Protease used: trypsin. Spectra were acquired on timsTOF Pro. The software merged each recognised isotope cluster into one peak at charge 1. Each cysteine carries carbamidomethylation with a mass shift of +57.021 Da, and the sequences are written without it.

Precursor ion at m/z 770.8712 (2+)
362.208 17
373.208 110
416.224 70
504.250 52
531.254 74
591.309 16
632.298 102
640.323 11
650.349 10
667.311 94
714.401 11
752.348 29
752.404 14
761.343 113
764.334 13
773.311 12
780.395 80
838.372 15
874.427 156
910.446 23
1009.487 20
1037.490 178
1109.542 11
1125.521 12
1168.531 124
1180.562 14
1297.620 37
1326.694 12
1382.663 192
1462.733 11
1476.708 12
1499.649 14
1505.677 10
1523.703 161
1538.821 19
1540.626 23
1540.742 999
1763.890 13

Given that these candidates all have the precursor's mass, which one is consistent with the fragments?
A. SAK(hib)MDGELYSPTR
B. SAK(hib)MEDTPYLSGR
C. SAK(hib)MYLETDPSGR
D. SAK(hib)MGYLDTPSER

Choice C (SAK(hib)MYLETDPSGR).

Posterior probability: 90%
What each peak is: 373.21 = b3+, 416.22 = y4+, 504.25 = b4+, 531.25 = y5+, 632.30 = y6+, 667.31 = b5+, 752.40 = a6+, 761.34 = y7+, 780.40 = b6+, 874.43 = y8+, 1037.49 = y9+, 1125.52 = b9+, 1168.53 = y10+, 1382.66 = y11+